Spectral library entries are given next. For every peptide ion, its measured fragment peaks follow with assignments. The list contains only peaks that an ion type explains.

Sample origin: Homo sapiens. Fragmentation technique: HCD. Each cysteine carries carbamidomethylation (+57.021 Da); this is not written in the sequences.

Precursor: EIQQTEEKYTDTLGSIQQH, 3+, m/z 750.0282
> mass=669.329 | abundance=100 | ann=y6
> mass=725.330 | abundance=22 | ann=b12-NH3++
> mass=724.829 | abundance=22 | ann=b12-H2O++
> mass=612.308 | abundance=16 | ann=y5
> mass=734.336 | abundance=15 | ann=b12++ 13C
> mass=782.411 | abundance=14 | ann=y7
> mass=215.139 | abundance=14 | ann=a2
> mass=733.833 | abundance=13 | ann=b12++
> mass=1003.976 | abundance=12 | ann=y17++ 13C
> mass=353.182 | abundance=11 | ann=b3-H2O
> mass=875.418 | abundance=11 | ann=y15++
> mass=939.944 | abundance=10 | ann=y16++ 13C
> mass=781.874 | abundance=9 | ann=b13-NH3++
> mass=412.193 | abundance=9 | ann=y3
> mass=744.355 | abundance=9 | ann=p-NH3+++
> mass=525.277 | abundance=9 | ann=y4
> mass=998.490 | abundance=8 | ann=y9
> mass=930.937 | abundance=8 | ann=y16-NH3++
> mass=883.462 | abundance=7 | ann=y8
> mass=939.444 | abundance=7 | ann=y16++
> mass=994.970 | abundance=7 | ann=y17-NH3++
> mass=136.076 | abundance=6 | ann=imm. Y
> mass=391.711 | abundance=6 | ann=y7++
> mass=781.370 | abundance=6 | ann=b13-H2O++
> mass=651.316 | abundance=5 | ann=y6-H2O
> mass=371.189 | abundance=5 | ann=b3
> mass=582.288 | abundance=5 | ann=b5-H2O
> mass=1003.479 | abundance=5 | ann=y17++
> mass=156.077 | abundance=5 | ann=y1
> mass=1099.554 | abundance=5 | ann=y10
> mass=257.124 | abundance=5 | ann=QQ internal
> mass=284.135 | abundance=5 | ann=y2
> mass=243.133 | abundance=5 | ann=b2
> mass=744.025 | abundance=5 | ann=p-H2O+++
> mass=395.167 | abundance=5 | ann=y3-NH3
> mass=711.327 | abundance=5 | ann=b6-H2O
> mass=225.123 | abundance=4 | ann=b2-H2O
> mass=825.395 | abundance=4 | ann=y14++ 13C
> mass=652.308 | abundance=4 | ann=y6-NH3
> mass=625.795 | abundance=4 | ann=b10++
> mass=683.318 | abundance=4 | ann=b11++
> mass=616.795 | abundance=4 | ann=b10-H2O++
> mass=394.182 | abundance=4 | ann=y3-H2O
> mass=824.889 | abundance=4 | ann=y14++
> mass=930.447 | abundance=3 | ann=y16-H2O++
> mass=1132.527 | abundance=3 | ann=b9-NH3
> mass=217.081 | abundance=3 | ann=TD internal
> mass=840.376 | abundance=3 | ann=b7-H2O
Probability correct: 0.99